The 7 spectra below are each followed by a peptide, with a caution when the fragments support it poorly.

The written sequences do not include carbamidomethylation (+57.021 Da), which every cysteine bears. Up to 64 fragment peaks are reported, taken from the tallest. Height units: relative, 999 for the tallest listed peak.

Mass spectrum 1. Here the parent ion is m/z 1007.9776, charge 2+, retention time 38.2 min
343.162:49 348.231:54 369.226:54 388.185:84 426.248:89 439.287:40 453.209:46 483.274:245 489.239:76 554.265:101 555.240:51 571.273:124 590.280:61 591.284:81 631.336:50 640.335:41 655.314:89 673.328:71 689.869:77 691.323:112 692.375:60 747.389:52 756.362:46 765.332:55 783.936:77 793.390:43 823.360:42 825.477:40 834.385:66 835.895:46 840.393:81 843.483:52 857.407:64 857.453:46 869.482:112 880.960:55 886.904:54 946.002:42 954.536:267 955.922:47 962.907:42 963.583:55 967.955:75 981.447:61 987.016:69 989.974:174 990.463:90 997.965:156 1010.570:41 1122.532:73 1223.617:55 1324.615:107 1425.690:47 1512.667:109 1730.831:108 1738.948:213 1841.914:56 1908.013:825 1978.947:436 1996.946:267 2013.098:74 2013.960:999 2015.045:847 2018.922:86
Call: TANTTTTTTYDDVFGGPPR - fairly confident
Annotation:
m/z 369.226: y3
m/z 388.185: b4
m/z 426.248: y4
m/z 483.274: y5
m/z 489.239: b5
m/z 590.280: b6
m/z 673.328: b7-H2O
m/z 691.323: b7
m/z 1122.532: y10
m/z 1324.615: y12
m/z 1425.690: y13

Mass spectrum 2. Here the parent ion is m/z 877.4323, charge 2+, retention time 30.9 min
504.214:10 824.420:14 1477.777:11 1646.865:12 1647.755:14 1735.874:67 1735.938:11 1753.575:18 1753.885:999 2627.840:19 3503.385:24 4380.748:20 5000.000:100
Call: EFSSAAKGETLEDTIR - tentative
Annotation:
m/z 504.214: b5-H2O
m/z 1477.777: y14

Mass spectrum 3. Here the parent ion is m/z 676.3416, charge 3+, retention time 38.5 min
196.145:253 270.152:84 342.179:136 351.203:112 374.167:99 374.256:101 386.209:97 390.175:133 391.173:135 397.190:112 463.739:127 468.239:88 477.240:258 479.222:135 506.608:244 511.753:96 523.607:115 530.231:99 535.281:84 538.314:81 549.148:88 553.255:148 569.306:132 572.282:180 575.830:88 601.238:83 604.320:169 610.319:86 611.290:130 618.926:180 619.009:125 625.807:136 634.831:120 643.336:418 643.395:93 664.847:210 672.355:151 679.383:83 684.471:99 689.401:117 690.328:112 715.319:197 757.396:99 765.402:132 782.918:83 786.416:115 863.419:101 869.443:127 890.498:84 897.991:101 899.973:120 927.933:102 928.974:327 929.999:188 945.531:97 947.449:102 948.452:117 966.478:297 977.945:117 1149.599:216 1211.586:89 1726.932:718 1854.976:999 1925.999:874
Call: TAGANVNLHGFEVIDDAKR - fairly confident
Annotation:
m/z 342.179: GANV internal
m/z 374.256: y3
m/z 397.190: b5-H2O
m/z 468.239: b10++
m/z 604.320: y5
m/z 611.290: b7-NH3
m/z 634.831: y11-H2O++
m/z 757.396: y13++
m/z 1149.599: y10
m/z 1211.586: b12
m/z 1726.932: y15
m/z 1854.976: y17
m/z 1925.999: y18

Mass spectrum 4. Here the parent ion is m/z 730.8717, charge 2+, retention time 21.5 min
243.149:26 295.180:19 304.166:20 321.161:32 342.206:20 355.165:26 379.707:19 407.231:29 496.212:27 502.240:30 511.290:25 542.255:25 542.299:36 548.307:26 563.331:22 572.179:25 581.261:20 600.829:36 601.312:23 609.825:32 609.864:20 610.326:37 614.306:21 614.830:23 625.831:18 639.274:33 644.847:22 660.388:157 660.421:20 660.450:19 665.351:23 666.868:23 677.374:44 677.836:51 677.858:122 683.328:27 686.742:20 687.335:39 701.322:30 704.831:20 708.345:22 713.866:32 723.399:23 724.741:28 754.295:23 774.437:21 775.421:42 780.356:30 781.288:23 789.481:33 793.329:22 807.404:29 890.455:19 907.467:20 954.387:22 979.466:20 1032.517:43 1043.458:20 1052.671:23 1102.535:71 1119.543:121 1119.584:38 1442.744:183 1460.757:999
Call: ELVSEENPPKYR - fairly confident
Annotation:
m/z 321.161: y2-NH3
m/z 342.206: b3
m/z 563.331: y4
m/z 609.825: y10++
m/z 610.326: y10++ isotope
m/z 660.388: y5
m/z 687.335: b6
m/z 774.437: y6
m/z 1032.517: y8
m/z 1102.535: y9-NH3
m/z 1119.543: y9
m/z 1460.757: p

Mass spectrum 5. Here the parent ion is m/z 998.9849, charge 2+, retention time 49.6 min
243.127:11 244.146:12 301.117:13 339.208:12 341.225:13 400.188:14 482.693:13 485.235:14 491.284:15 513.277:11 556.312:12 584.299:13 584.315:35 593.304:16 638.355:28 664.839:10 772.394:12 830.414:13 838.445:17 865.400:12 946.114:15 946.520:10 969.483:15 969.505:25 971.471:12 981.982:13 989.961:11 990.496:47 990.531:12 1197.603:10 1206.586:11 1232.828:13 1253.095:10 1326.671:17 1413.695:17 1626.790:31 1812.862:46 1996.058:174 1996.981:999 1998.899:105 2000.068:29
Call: ALADGGVTDEVMAEFDKTK - fairly confident
Annotation:
m/z 485.235: b6
m/z 491.284: y4
m/z 556.312: a7
m/z 584.299: b7
m/z 638.355: y5
m/z 838.445: y7
m/z 969.483: y8
m/z 989.961: p-H2O++
m/z 990.496: p-NH3++
m/z 1197.603: y10
m/z 1413.695: y12
m/z 1626.790: y15
m/z 1812.862: y17
m/z 1996.981: p

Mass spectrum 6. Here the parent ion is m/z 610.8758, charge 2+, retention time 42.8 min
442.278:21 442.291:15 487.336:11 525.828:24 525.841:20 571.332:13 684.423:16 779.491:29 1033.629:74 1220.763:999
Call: GIPLRIEIGPR - tentative
Annotation:
m/z 442.278: y4
m/z 525.828: y9++
m/z 779.491: b7
m/z 1033.629: y9-NH3

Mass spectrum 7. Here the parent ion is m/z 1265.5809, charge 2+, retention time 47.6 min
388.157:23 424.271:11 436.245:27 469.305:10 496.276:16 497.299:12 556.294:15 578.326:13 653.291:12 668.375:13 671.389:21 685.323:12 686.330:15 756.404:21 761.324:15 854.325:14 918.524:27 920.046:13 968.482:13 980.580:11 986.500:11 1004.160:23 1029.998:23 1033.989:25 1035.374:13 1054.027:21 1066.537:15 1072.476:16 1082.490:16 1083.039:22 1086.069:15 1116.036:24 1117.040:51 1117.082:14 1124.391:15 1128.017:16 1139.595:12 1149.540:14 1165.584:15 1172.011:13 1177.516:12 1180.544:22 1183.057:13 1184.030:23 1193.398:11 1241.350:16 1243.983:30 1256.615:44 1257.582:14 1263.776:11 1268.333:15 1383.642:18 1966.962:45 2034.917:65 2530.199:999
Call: GIEPVTASNDPMGLSMTETYSTTK - tentative
Annotation:
m/z 436.245: y4
m/z 496.276: b5
m/z 1180.544: y22++
m/z 2034.917: y19
m/z 2530.199: p

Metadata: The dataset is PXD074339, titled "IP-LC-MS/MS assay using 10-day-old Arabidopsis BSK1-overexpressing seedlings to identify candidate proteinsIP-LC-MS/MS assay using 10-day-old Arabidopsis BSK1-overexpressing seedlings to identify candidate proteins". Sample: Arabidopsis thaliana. Peptides were produced with trypsin as the protease. Which instrument and fragmentation? timsTOF Pro and CID.